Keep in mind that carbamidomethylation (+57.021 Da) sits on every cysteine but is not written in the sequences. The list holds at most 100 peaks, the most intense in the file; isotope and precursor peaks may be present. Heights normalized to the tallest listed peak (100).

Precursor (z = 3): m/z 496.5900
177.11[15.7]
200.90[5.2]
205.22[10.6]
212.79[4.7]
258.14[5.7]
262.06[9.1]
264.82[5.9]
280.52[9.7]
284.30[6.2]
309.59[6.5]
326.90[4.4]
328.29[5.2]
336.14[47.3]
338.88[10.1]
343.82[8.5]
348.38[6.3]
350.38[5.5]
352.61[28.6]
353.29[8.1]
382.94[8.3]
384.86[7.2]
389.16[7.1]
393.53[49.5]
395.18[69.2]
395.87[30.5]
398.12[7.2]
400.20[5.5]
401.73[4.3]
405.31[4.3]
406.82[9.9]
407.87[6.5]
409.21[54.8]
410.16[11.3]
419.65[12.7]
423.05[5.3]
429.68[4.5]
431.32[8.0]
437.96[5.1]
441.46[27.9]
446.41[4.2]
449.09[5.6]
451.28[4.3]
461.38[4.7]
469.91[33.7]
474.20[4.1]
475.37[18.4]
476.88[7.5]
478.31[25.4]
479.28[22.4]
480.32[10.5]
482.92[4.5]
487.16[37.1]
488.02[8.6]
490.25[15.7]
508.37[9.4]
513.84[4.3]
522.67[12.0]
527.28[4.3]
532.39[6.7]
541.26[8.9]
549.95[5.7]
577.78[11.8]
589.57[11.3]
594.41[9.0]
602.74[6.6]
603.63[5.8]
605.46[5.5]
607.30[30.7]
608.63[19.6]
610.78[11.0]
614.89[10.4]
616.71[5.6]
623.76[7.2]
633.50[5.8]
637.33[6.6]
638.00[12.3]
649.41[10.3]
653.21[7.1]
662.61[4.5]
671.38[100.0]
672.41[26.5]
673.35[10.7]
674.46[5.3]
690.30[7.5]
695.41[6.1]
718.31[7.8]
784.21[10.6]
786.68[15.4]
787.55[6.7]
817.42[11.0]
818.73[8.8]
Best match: VIHTVGPIYDMDK 99%
Molecular formula: C67H106N16O20S
Matched intensity: 32%
Bonds covered: 7 of 12
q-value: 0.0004
Precursor neutral mass: 1486.748 Da
Order not fixed by the main ion series: V1-H3, P7-I8, D10-M11, D12-K13
Fragment matches: 262.06 y2, 336.14 y5 2+, 343.82 b7-H2O 2+, 350.38 b3, 409.21 b8 2+, 441.46 y7 2+, 451.28 b4, 469.91 y8 2+, 490.25 y4-H2O, 508.37 y4, 607.30 b6, 671.38 y5, 672.41 y5 isotope, 817.42 b8

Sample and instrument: Biological source: Oryza sativa. Experimental condition: material: undifferentiated cultured cells; extract: tryptic digest. Proteins were proteolysed with trypsin. Which instrument? LTQ Orbitrap. Fragment masses are of low resolution, good to about 0.5 m/z.